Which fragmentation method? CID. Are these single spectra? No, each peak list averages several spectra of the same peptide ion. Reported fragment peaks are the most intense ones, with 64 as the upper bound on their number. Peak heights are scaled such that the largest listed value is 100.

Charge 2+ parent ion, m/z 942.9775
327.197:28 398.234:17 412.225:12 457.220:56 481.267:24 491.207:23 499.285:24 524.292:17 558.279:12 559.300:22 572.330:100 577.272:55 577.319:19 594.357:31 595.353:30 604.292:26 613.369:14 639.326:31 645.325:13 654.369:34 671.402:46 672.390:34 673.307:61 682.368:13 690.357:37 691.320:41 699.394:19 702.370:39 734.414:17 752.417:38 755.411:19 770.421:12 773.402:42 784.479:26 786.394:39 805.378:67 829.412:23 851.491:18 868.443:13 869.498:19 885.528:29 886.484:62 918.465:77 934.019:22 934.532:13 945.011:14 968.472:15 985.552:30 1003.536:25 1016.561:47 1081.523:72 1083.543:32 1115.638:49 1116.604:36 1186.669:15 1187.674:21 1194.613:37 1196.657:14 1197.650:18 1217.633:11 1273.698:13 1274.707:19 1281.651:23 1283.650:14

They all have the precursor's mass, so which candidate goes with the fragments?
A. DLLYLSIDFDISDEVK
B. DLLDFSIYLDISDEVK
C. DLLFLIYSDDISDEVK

Answer: B (DLLDFSIYLDISDEVK).

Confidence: 99%
Ions assigned:
577.272: y5+
690.357: y6+ +I
805.378: y7+ +D
918.465: y8+ +L
1081.523: y9+ +Y
1194.613: y10+ +I
1281.651: y11+ +S
457.220: b4+
604.292: b5+ +F
691.320: b6+ +S
673.307: b6-H2O+
786.394: b7-H2O+